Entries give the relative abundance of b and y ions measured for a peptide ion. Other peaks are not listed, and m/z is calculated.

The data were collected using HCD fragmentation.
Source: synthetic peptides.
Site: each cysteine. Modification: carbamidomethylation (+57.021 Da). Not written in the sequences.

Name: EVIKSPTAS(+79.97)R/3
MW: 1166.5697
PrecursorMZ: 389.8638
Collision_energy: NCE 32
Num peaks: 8
175.119 100 y1
207.081 4 y3 2+
229.118 10 b2
342.117 4 y2
413.154 5 y3
514.202 10 y4
611.255 12 y5
698.287 14 y6

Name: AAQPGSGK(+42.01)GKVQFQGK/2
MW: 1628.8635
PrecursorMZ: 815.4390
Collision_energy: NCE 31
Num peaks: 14
143.081 10 b2
204.134 9 y2
271.140 9 b3
332.193 3 y3
479.261 9 y4
603.336 4 y11 2+
607.320 7 y5
680.373 100 y13 2+
739.373 2 b8
891.505 12 y8
1118.632 2 y10
1205.664 2 y11
1262.685 7 y12
1359.738 46 y13

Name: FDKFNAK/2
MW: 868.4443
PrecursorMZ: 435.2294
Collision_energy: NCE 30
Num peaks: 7
147.113 22 y1
263.103 40 b2
304.182 10 y5 2+
361.695 6 y6 2+
479.261 4 y4
607.356 86 y5
722.383 100 y6

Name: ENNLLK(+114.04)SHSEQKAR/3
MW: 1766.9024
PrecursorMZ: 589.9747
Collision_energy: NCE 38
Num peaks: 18
175.119 22 y1
244.093 19 b2
246.156 15 y2
358.136 14 b3
374.251 9 y3
428.225 20 y7 2+
471.741 29 y8 2+
502.310 27 y4
584.304 8 b5
592.810 75 y9 2+
631.352 26 y5
649.352 72 y10 2+
705.894 22 y11 2+
718.384 80 y6
762.916 17 y12 2+
855.443 54 y7
942.475 100 y8
1184.613 13 y9